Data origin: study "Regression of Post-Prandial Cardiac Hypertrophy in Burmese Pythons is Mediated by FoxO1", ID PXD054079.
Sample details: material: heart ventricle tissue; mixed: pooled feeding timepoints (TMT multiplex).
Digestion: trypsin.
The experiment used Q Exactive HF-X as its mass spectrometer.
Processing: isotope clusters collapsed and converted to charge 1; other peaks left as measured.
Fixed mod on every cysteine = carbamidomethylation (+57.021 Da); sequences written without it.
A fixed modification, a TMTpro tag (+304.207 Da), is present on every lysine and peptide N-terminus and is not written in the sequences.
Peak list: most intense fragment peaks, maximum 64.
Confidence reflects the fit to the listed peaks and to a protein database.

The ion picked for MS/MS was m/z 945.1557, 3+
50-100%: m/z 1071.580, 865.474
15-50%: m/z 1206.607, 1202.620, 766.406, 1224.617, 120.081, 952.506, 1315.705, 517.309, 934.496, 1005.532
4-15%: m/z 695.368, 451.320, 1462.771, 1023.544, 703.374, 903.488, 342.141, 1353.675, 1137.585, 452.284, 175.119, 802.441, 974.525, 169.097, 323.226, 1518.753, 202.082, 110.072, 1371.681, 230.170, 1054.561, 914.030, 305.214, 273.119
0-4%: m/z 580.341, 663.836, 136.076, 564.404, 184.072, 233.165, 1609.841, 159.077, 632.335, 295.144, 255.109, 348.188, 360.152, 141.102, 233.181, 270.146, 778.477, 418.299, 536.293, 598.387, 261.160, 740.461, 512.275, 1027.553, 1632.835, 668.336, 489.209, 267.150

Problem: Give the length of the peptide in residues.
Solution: It has 24 residues.

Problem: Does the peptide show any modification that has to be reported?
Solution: No.

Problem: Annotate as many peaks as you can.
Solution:
y11+ 1071.580
b5+ 865.474
b9-H2O+ 1206.607
y12+ 1202.620
b4+ 766.406
b9+ 1224.617
F immonium 120.081
b6+ 952.506
y13+ 1315.705
y5+ 517.309
b6-H2O+ 934.496
b7-H2O+ 1005.532
b3+ 695.368
y14+ 1462.771
b7+ 1023.544
y7+ 703.374
y9+ 903.488
b10-H2O+ 1353.675
b8+ 1137.585
b1+ 452.284
y1+ 175.119
y8+ 802.441
y10+ 974.525
int(PA) 169.097
b11+ 1518.753
int(NS) 202.082
b10+ 1371.681
y11-NH3+ 1054.561
tag ion 305.214
int(SAN) 273.119
b2+ 580.341
int(NS-H2O) 184.072
int(FI-CO) 233.165
y15+ 1609.841
int(SA) 159.077
y6+ 632.335
int(FF) 295.144
int(SAN-H2O) 255.109
int(SANS) 360.152
int(PA-CO) 141.102
int(PAT) 270.146
y11++ 536.293
int(FI) 261.160
int(FF-CO) 267.150

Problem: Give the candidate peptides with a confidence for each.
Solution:
#1 FQDAVSANSFFIMPATVADATAVR 99%

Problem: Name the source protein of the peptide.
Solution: E3 ubiquitin-protein ligase UBR4 (UBR4, A0A9F5IM08), residues 232 to 255.